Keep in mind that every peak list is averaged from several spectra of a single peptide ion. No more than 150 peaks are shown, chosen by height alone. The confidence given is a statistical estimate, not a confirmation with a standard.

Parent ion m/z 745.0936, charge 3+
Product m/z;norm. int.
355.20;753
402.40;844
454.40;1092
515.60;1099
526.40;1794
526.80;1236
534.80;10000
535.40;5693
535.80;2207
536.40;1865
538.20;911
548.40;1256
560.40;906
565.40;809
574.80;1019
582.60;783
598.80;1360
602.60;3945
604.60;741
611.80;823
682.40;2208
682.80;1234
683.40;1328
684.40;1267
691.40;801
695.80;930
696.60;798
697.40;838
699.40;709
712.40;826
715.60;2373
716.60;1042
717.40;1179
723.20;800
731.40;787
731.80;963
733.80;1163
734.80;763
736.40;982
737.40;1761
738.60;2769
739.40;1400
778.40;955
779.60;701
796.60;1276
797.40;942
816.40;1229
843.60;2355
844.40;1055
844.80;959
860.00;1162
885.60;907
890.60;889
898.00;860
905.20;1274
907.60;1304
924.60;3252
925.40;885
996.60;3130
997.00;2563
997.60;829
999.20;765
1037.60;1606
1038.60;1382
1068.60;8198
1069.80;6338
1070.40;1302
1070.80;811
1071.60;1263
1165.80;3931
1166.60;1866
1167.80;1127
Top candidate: LKPDQITQIQPQQLSLNLR - confident
Formula: C98H169N29O30; Matched intensity: 42%; Backbone bonds with an ion: 12 of 18; Residues whose order the peaks leave open: L1-K2, P3-D4, I6-T7, P11-Q12, N17-R19
Interpreted peaks:
402.40  y3
515.60  y4
602.60  y5
715.60  y6
843.60  y7
1068.60  y9
534.80  y9^2
890.60  y15^2
996.60  y17^2
454.40  b4
582.60  b5
796.60  b7
924.60  b8
1037.60  b9
1165.80  b10
860.00  b15^2
565.40  b5-NH3
907.60  b8-NH3 or b16-H2O^2
716.60  y6 iso1
844.40  y7 iso1
925.40  b8 iso1

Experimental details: This sample is of Danio rerio origin. Fragmentation technique: CID. The fragment scans are low resolution (about ±0.5 m/z).